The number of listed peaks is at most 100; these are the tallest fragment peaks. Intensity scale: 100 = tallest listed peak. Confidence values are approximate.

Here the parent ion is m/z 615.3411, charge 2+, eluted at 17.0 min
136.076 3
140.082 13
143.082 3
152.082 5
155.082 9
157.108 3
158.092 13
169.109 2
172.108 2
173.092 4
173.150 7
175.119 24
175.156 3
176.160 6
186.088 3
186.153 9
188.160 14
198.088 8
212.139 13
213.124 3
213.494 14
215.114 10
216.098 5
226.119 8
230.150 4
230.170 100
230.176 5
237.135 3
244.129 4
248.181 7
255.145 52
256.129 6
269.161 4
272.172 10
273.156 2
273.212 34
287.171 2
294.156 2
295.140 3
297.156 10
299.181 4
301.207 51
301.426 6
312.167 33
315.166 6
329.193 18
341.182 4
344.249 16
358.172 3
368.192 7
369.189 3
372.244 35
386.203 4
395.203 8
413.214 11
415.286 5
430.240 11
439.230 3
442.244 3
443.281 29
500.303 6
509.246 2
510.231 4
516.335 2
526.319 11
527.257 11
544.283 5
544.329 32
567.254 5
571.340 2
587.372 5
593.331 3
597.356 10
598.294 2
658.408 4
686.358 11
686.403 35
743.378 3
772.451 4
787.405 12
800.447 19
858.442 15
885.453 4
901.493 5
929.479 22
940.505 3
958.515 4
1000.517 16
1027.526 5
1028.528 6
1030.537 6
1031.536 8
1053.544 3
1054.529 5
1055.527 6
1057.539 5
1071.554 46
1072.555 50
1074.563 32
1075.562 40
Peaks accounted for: {"175.12": "y1 +R", "272.17": "y2 +P", "329.19": "y3 +G", "430.24": "y4 +T", "544.28": "y5 +N", "686.36": "y7 +AA", "787.41": "y8 +T", "858.44": "y9 +A", "929.48": "y10 +A", "301.21": "b1 +(tmt)-A", "372.24": "b2 +A", "443.28": "b3 +A", "544.33": "b4 +T", "686.40": "b6 +AA", "800.45": "b7 +N", "901.49": "b8 +T", "958.52": "b9 +G", "157.11": "y1-H2O", "158.09": "y1-NH3", "255.15": "y2-NH3", "312.17": "y3-NH3", "413.21": "y4-NH3", "527.26": "y5-NH3", "598.29": "y6-NH3", "526.32": "b4-H2O", "597.36": "b5-H2O", "940.51": "b9-H2O", "273.21": "a1", "344.25": "a2", "415.29": "a3", "516.34": "a4", "658.41": "a6", "772.45": "a7", "143.08": "internal-AA", "155.08": "internal-GP", "173.09": "internal-AT", "186.09": "internal-AN", "198.09": "internal-NT-H2O", "216.10": "internal-NT", "226.12": "internal-AAT-H2O", "244.13": "internal-AAT", "256.13": "internal-TGP", "315.17": "internal-AATA", "358.17": "internal-TAAN", "230.17": "tag ion"}
Likeliest peptide: (tmt)-AAATAANTGPR
Est. probability: 90%
Mods: a TMT 6/10/11-plex tag on the N-terminus | Molecular formula: C48[13C]4H89N16[15N]O17 | Monoisotopic mass: 1228.6727 Da | Explained intensity: 61% | Bond coverage: 9 of 10 | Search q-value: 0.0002 | From protein: Centrosomal protein of 170 kDa protein B (Cep170b, Q80U49) | Protein positions: 1208-1218 | Neutral mass: 1228.668 Da

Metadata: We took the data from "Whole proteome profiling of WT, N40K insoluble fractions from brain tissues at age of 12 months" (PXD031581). The sample was sourced from Mus musculus. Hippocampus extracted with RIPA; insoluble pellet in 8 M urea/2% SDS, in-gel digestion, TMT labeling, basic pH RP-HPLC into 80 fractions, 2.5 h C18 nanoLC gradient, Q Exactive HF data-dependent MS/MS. Sample details: run type: fraction series; material: hippocampus; time: 12 months of age; extract: RIPA-insoluble fraction (8 M urea, 2% SDS); tmt mix: wild type and N40K transgenic; fraction: 30. Enzyme: trypsin. Note that the data were acquired on Q Exactive HF with HCD fragmentation.